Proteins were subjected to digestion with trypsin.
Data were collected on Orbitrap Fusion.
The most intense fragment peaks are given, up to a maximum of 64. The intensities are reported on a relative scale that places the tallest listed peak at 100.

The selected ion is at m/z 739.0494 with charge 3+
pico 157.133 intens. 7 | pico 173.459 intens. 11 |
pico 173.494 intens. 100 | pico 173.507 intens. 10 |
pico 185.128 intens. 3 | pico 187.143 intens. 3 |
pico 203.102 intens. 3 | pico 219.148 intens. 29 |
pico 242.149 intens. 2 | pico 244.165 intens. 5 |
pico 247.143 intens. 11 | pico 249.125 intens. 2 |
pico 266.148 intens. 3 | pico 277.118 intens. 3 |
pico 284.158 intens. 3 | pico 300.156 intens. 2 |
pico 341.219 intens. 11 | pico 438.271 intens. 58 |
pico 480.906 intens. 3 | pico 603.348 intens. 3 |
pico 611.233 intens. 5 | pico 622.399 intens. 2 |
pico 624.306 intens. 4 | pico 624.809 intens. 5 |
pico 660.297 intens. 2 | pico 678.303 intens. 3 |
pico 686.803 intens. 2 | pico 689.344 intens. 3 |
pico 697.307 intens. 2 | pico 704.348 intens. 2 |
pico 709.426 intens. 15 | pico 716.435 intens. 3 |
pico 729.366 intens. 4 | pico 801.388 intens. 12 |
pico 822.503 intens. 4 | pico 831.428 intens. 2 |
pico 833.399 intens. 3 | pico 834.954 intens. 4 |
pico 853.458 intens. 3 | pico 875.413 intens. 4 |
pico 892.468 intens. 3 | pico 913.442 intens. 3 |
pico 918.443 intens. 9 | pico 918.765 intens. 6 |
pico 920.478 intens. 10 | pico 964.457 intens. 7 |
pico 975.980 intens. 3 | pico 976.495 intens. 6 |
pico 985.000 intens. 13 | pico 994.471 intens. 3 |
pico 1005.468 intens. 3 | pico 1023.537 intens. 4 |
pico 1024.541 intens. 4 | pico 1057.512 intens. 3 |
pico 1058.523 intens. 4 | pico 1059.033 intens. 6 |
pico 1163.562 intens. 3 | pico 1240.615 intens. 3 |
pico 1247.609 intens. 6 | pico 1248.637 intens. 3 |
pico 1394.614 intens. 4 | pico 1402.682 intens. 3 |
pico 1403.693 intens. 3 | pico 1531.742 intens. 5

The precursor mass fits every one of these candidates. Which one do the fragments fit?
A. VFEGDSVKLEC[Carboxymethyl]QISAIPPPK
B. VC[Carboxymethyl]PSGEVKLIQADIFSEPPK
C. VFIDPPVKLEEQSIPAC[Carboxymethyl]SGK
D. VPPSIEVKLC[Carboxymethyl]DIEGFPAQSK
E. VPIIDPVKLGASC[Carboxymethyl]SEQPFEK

Chosen: A (VFEGDSVKLEC[Carboxymethyl]QISAIPPPK). Matched b and y ion counts: 12 for A, 4 for B, 3 for C, 2 for D and 1 for E.

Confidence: firm
Peak identities:
- a2, 219.148
- y2, 244.165
- b2, 247.143
- y3, 341.219
- y4, 438.271
- y6, 622.399
- b12²⁺, 697.307
- y7, 709.426
- y8, 822.503
- y17²⁺, 920.478
- y18-H2O²⁺, 975.980
- y18-NH3²⁺, 976.495
- y18²⁺, 985.000
- y19²⁺, 1058.523
- y19²⁺+i, 1059.033
- y11, 1240.615